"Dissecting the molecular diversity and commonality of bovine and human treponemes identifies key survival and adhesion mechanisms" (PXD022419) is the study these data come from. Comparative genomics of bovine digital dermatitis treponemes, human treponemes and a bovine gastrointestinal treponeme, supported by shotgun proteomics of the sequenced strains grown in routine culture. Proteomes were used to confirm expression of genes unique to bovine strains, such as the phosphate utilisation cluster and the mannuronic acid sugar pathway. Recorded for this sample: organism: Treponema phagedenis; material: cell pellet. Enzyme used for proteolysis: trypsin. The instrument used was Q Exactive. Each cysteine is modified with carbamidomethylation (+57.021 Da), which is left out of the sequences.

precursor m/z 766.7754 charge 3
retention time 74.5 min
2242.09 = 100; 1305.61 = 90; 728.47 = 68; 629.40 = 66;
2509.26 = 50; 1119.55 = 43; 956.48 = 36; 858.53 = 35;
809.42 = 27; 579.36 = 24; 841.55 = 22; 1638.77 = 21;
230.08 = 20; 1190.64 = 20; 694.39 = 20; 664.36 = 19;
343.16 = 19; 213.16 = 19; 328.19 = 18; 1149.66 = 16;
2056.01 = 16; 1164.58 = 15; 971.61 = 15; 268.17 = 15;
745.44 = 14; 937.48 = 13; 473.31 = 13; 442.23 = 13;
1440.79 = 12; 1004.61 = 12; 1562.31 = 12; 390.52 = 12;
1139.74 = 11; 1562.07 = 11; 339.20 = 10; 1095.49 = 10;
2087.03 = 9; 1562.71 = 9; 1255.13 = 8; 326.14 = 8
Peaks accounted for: y7 = 745.44 | y8 +L = 858.53 | y9 +I = 971.61 | b2 +VL = 213.16 | b3 +D = 328.19 | b10 = 1190.64 | b11^2+ +H = 664.36 | b12 +I = 1440.79 | precursor^2+ = 1149.66
Peptide candidates:
* VLDYIKPDFVHILIDGTIVK 90%
Formula: C110H176N24O29
Monoisotopic mass: 2297.3035 Da
Mass error: +0.4 ppm
Matched intensity: 17%
Bond coverage: 6 of 19
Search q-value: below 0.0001